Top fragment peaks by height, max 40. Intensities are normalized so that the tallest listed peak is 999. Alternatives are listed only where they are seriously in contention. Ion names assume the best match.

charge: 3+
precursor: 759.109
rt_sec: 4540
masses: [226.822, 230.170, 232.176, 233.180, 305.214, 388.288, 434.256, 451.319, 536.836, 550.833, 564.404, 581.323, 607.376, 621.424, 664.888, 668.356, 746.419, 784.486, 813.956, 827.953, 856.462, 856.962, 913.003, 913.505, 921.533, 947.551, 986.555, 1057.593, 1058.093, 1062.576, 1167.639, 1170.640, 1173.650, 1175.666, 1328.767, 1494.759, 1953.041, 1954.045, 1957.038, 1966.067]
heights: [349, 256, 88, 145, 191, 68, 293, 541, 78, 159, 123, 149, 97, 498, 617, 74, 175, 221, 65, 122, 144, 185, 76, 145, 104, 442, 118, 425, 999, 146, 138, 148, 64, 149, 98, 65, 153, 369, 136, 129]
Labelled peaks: y1 (451.319), y2 (564.404), y3 (621.424), y4 (784.486), y5 (947.551), y6 (1062.576), y7 (1175.666), y10(2+) (921.533), b1 (434.256), b2 (581.323), b3 (668.356), b4(2+) (550.833), b5(2+) (607.376), b6 (1328.767), b6(2+) (664.888), b7(2+) (746.419), b8(2+) (827.953), b9(2+) (856.462), b10(2+) (913.003), cleaved tag (305.214), b9(2+) iso1 (856.962), b10(2+) iso1 (913.505)
Peptide: [TMTpro]-EFSK[TMTpro]LDYYGLK[TMTpro]
Posterior probability: 0.99
Modified residues: a TMTpro tag on the N-terminus, a TMTpro tag on K4 and a TMTpro tag on K11
Elemental formula: C89[13C]21H170N16[15N]6O28
Intensity explained: 56%
Order not fixed by the main ion series: none

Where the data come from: For digestion, trypsin was used. The mass spectrometer used for acquisition was Orbitrap Fusion Lumos.